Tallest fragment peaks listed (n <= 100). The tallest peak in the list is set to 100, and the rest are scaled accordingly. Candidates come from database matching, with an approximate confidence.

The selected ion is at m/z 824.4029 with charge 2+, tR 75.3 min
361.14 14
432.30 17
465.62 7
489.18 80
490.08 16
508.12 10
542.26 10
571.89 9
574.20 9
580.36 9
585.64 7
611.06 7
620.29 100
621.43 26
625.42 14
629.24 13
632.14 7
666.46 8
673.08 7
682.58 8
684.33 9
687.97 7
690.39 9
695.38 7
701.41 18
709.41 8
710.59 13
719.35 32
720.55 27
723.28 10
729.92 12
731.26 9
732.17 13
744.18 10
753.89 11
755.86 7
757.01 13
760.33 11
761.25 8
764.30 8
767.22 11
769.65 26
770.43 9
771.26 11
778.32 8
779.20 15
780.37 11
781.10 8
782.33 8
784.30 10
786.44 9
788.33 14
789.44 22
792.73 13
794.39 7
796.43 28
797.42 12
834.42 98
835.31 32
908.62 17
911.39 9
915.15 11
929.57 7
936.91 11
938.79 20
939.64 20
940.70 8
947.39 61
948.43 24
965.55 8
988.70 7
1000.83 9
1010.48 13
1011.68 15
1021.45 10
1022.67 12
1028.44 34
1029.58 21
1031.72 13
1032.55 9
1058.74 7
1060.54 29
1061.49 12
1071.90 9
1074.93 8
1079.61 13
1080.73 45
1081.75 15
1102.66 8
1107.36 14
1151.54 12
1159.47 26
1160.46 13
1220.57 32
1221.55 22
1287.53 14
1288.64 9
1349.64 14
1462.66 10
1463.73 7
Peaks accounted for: [(620.29, "y5"), (834.42, "y7"), (489.18, "y4"), (947.39, "y8"), (1028.44, "b9"), (719.35, "y6"), (1220.57, "y10"), (835.31, "y7 iso1"), (1060.54, "y9"), (1159.47, "b10"), (621.43, "y5 iso1"), (948.43, "y8 iso1"), (1221.55, "y10 iso1"), (1029.58, "b9 iso1"), (701.41, "b6"), (432.30, "y3"), (490.08, "y4 iso1"), (1349.64, "y11"), (1287.53, "b12"), (361.14, "y2"), (1010.48, "b9-H2O"), (1160.46, "b10 iso1"), (1061.49, "y9 iso1"), (1462.66, "y12"), (1288.64, "b12 iso1"), (684.33, "b6-NH3"), (911.39, "b8-H2O"), (666.46, "y11-H2O^2"), (611.06, "y10^2"), (1463.73, "y12 iso1")]
Candidate: GQLEC[+57.0215]LLDVMGAWR (99%)
Modified residues: carbamidomethylation on C5 | Theoretical neutral mass: 1646.7909 Da | Bond coverage: 11 of 13 | Residues whose order the peaks leave open: G1-Q2, W13-R14

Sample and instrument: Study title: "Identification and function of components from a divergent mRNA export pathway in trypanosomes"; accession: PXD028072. Sample origin: Trypanosoma cruzi Dm28c. Conditions of this sample: strain: Dm28c; treatment: pull-down bait TcSub2. Proteins were digested with trypsin. MS/MS acquired on LTQ Orbitrap XL ETD. Fragment masses are of low resolution, good to about 0.5 m/z.